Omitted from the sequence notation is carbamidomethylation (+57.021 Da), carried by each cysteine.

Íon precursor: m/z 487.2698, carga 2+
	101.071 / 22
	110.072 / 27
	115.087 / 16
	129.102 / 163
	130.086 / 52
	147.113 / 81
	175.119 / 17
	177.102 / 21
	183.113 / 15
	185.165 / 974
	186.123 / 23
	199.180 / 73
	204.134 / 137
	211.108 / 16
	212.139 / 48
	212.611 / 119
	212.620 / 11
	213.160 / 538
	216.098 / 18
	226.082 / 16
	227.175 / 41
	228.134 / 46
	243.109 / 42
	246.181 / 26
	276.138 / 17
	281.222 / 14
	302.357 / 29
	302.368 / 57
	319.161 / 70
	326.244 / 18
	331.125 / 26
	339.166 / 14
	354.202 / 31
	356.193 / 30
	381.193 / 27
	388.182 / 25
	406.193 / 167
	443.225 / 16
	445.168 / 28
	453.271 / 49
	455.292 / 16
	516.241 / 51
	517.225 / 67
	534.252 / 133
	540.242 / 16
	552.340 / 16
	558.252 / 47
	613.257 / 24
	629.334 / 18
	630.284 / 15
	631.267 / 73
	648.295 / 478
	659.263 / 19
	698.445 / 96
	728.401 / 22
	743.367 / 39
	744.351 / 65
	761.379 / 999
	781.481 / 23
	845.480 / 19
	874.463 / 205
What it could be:
1) VLLNQSDGK, high, 99%
Modified residues: none
Formula: C41H72N12O15
Monoisotopic mass: 972.5240 Da
Mass error: +1.1 ppm
Explained intensity: 85%
Species: Legionella pneumophila
Precursor neutral mass: 972.525 Da
Peptide ends: one end was not made by the enzyme
Residues the ladder does not order: none
Fragment ions: 147.113: y1+, 204.134: y2+, 319.161: y3+, 406.193: y4+, 534.252: y5+, 648.295: y6+, 761.379: y7+, 381.193: y7++, 874.463: y8+, 213.160: b2+, 326.244: b3+, 129.102: y1-H2O+, 130.086: y1-NH3+, 186.123: y2-H2O+, 388.182: y4-H2O+, 516.241: y5-H2O+, 517.225: y5-NH3+, 630.284: y6-H2O+, 631.267: y6-NH3+, 743.367: y7-H2O+, 744.351: y7-NH3+, 185.165: a2+, 199.180: internal LL-CO, 216.098: internal QS, 227.175: internal LL, 228.134: internal LN, 243.109: internal NQ, 331.125: internal QSD, 356.193: internal LNQ, 443.225: internal LNQS, 445.168: internal NQSD, 101.071: imm. Q

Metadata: The sample was taken from Legionella pneumophila. The protease used was trypsin. Note that the data were acquired on Q Exactive with HCD fragmentation.